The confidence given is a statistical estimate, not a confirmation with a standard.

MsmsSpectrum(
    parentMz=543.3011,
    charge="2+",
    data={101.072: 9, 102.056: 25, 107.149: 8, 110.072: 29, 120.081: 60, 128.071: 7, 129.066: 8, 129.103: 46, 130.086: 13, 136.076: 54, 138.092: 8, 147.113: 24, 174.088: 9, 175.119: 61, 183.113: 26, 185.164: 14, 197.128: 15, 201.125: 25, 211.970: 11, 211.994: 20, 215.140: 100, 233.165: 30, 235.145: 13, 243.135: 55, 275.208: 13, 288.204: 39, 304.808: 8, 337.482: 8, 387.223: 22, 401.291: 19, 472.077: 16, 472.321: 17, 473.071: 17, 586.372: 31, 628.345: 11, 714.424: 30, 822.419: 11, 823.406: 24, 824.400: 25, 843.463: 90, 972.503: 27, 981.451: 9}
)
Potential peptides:
1) LEEQNAIIR (confident)
Elemental formula: C46H80N14O16 | Theoretical neutral mass: 1084.5877 Da | Error: -0.0 ppm | Intensity explained: 46% | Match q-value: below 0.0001 | Protein match: HTH-type transcriptional repressor GlcR (glcR, P94591) | Position in protein: 43-51 | Measured neutral mass: 1084.588 Da | Residues whose order the peaks leave open: none
Fragment matches: a2 (215.140); y7 (843.463); y1 (175.119); b2 (243.135); y2 (288.204); y5 (586.372); y6 (714.424); y8 (972.503); immonium E (102.056); y3 (401.291); y4 (472.321); immonium Q (101.072)

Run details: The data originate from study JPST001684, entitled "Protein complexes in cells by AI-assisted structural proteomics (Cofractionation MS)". Species sampled: Bacillus subtilis subsp. subtilis str. 168. The sample: strain: 168. Protease: trypsin. Note that the instrument was Q Exactive.